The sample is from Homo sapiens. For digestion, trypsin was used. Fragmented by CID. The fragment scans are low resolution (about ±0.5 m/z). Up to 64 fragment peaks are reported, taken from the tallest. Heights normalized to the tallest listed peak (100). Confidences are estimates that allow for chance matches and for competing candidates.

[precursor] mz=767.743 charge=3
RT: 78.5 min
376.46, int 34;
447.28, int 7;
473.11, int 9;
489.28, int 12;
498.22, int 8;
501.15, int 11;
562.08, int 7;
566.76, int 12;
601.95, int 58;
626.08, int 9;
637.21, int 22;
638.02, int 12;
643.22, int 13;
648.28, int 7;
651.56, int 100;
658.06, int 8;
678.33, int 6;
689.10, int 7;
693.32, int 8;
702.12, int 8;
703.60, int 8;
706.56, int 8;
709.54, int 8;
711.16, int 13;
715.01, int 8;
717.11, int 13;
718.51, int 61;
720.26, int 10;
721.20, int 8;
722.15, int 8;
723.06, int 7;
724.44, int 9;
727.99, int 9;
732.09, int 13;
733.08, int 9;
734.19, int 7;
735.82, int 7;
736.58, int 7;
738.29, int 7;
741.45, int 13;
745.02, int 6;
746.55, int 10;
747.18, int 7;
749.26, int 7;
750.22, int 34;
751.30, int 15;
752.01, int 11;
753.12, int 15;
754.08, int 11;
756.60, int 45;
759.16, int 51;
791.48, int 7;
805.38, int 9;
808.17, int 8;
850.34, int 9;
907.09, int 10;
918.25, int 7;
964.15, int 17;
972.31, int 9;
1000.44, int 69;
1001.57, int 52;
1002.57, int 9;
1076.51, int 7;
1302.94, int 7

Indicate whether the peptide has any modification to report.
Yes. What should be reported: a TMT 6/10/11-plex tag on the N-terminus, carbamidomethylation on C7 and a TMT 6/10/11-plex tag on K15.

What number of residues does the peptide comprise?
It contains 15 residues.

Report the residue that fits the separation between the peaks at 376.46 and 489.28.
The interval measures 112.82 and matches leucine or isoleucine (L/I), residue mass 113.08.

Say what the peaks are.
376.46 is y1; 489.28 is y2; 717.11 is y4; 1000.44 is y6; 791.48 is y11²⁺; 720.26 is b4; 601.95 is b8²⁺; 651.56 is b9²⁺; 850.34 is b12²⁺; 907.09 is b13²⁺; 1001.57 is y6+i

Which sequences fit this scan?
(+229.16)-VEFDNHC(+57.02)AVPWDILK(+229.16)
Est. probability: 95%

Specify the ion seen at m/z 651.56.
At m/z 651.56: b9²⁺, corresponding to the first 9 residues (VEFDNHCAV), charge 2+.

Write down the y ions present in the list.
y1, y2, y4, y6 and y11.

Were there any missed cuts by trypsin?
Missed cleavages: none.

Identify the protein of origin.
Volume-regulated anion channel subunit LRRC8B (LRRC8B, Q6P9F7), residues 60 to 74.